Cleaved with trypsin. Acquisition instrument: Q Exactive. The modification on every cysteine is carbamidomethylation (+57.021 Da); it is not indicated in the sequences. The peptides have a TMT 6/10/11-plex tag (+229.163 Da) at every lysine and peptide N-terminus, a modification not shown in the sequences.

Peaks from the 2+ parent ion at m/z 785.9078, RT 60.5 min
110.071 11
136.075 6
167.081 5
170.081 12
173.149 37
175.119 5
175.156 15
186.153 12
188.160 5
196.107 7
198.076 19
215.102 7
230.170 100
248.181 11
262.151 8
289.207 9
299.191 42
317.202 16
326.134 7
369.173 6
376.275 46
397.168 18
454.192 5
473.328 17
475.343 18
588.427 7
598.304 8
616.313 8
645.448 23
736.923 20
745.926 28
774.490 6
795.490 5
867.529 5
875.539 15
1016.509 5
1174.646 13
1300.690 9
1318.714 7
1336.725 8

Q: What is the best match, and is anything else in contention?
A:
#1 S[Phospho]PSDTEGLVK, 0.99

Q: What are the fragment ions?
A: 376.275 [y1 +K], 475.343 [y2 +V], 588.427 [y3 +L], 645.448 [y4 +G], 774.490 [y5 +E], 875.539 [y6 +T], 1174.646 [y9 +PSD], 397.168 [b1 +S[Phospho]], 598.304 [b4-H3PO4], 369.173 [a1], 736.923 [precursor-H3PO4^2+], 230.170 [cleaved tag]

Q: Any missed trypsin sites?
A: Missed sites: 0.

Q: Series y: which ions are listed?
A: y1, y2, y3, y4, y5, y6 and y9.